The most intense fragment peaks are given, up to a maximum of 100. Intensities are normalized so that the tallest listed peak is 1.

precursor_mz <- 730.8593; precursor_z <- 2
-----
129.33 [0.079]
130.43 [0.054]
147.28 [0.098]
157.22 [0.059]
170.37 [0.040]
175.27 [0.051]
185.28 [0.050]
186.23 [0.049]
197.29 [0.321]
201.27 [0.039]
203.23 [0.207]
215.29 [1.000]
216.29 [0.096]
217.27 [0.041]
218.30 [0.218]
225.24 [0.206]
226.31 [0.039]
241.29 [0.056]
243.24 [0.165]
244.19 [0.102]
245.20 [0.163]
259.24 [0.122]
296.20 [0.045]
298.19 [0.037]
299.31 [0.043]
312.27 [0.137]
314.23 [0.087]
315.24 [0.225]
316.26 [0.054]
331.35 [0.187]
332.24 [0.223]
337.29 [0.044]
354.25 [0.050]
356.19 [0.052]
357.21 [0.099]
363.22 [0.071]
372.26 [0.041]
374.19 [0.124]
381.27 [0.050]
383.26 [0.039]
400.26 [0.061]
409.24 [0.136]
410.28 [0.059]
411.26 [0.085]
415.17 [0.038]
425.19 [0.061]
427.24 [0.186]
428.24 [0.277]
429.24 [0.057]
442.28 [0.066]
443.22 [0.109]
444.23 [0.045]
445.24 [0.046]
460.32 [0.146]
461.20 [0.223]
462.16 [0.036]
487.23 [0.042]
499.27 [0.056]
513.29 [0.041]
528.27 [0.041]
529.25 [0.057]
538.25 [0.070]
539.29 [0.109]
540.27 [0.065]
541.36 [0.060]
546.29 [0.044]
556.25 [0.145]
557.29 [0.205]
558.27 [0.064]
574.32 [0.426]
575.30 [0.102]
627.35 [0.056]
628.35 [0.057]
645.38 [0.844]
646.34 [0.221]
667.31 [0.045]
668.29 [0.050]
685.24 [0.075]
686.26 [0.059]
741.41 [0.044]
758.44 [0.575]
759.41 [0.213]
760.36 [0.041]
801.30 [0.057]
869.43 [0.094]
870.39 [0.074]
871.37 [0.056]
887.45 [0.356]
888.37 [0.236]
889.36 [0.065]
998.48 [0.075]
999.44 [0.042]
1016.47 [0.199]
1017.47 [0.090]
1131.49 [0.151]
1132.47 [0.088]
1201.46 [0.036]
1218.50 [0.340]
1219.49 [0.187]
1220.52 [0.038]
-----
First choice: ELSDEEIANEIAK
Match confidence: firm
Modifications: none
Monoisotopic mass: 1459.7042 Da
Bonds covered: 10 of 12
From protein: Large ribosomal subunit protein uL29 (rpmC, Q110B5)
Location: 11-23
Species: Trichodesmium erythraeum
Order not fixed by the main ion series: E1-L2, A8-N9
Peaks accounted for: y1 at 147.28; a2 at 215.29; y2 at 218.30; b2-H2O at 225.24; b2 at 243.24; b3-H2O at 312.27; y3-NH3 or y6-H2O++ at 314.23; y3 at 331.35; b4-H2O at 427.24; y4-H2O at 442.28; y4-NH3 at 443.22; b4 at 445.24; y4 at 460.32; a5 at 546.29; b5-H2O at 556.25; y5 or b5 at 574.32; y6-H2O at 627.35; y6-NH3 at 628.35; y6 at 645.38; y6 M+1 at 646.34; b6-H2O at 685.24; y7-NH3 at 741.41; y7 at 758.44; y7 M+1 at 759.41; b8-H2O or y8-H2O at 869.43; y8 at 887.45; y8 M+1 at 888.37; y9-H2O at 998.48; y9 at 1016.47; y9 M+1 at 1017.47; y10 at 1131.49; y10 M+1 at 1132.47; y11 at 1218.50; y11 M+1 at 1219.49

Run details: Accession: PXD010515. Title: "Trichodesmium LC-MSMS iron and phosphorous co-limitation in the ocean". The sample was taken from Trichodesmium erythraeum IMS101. The sample: strain: IMS101. Digestion protease: trypsin. Instrument for these spectra: Orbitrap Fusion. Fragment tolerance: 0.5 m/z.